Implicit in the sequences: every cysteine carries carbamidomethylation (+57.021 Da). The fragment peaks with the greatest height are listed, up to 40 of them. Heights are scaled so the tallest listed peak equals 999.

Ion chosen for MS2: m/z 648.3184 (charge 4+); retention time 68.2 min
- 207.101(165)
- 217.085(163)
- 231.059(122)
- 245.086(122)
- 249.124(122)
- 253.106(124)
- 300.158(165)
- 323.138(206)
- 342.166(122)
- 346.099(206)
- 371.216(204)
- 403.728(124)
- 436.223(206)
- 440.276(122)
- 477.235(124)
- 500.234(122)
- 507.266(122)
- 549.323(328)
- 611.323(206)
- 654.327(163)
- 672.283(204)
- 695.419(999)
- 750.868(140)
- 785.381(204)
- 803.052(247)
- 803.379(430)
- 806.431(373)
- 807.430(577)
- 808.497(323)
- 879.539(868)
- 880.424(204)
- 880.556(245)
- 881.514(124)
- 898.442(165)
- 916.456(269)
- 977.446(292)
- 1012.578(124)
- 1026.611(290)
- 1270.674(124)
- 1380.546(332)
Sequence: LADVDKDGYLDDDEFALANHLIK
Confidence in the match: 90%
Modifications: none
Chemical formula: C115H176N28O40
Matched intensity: 36%
Bonds covered: 8 of 22
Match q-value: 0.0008
Species: Oncorhynchus mykiss
Precursor neutral mass: 2589.244 Da
Order not shown by the fragments: L1-D3, V4-Y9, D13-E14, A18-K23
Peaks accounted for:
- b3, 300.158
- y8(2+), 440.276
- y6, 695.419
- y13(2+), 750.868
- y7, 808.497
- y8, 879.539
- y15-NH3(2+), 880.424
- b9, 977.446
- y9, 1026.611
- y11, 1270.674

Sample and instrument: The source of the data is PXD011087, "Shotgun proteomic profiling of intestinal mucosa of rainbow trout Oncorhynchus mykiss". The biological material was derived from Oncorhynchus mykiss. Recorded for this sample: material: posterior intestinal mucosa; treatment: Yersinia ruckeri biotype 1 (CSF007-82) bath exposure; time: 3 days post exposure; extract: FASP tryptic digest. Protease for the digest: trypsin. Measurements were performed with TripleTOF 5600 as the instrument.